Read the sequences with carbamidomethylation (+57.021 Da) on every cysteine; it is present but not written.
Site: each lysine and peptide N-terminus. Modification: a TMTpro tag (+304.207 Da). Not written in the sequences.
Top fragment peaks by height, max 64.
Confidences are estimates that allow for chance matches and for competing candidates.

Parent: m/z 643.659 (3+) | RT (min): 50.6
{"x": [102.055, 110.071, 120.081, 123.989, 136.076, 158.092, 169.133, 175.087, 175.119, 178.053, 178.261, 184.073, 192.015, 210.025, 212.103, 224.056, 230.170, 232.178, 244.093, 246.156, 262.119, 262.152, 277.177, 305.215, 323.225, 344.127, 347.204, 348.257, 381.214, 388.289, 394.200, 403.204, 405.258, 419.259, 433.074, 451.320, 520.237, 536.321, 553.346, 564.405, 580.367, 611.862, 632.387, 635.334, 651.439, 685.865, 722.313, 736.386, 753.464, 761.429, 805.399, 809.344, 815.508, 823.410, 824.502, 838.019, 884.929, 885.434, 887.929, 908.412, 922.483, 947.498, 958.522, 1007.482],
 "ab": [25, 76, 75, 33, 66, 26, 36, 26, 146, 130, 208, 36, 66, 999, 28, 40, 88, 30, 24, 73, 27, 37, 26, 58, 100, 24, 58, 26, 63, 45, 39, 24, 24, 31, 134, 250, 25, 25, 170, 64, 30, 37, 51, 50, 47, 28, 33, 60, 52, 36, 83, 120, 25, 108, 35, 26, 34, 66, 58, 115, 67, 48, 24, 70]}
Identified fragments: y1 175.12, y2 262.15, y4 520.24, y5 722.31, y6 809.34, y7 908.41, y8 1007.48, b1 419.26, b3 635.33, b4 736.39, b5 823.41, b6 922.48, y1-NH3 158.09, b5-H2O 805.40, immonium E 102.06, intact tag 305.22
Candidate sequences:
* NTDTSVVVSW(ox)EESR - 90%
Molecular formula: C75[13C]7H130N20[15N]2O31; Theoretical neutral mass: 1927.9448 Da; Share of listed intensity explained: 22%; Cleavages seen: 11 of 13; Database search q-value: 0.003; Source protein: Myomesin-1 (Myom1, Q62234); Residues: 730-743; Taxon: Mus musculus; Precursor neutral mass: 1927.955 Da

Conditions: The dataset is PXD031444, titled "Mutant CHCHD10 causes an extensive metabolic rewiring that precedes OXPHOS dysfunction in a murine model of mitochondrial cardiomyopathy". The sample comes from Mus musculus. The sample: material: heart. The digestion used trypsin. How were the spectra acquired? On Orbitrap Fusion Lumos, using HCD.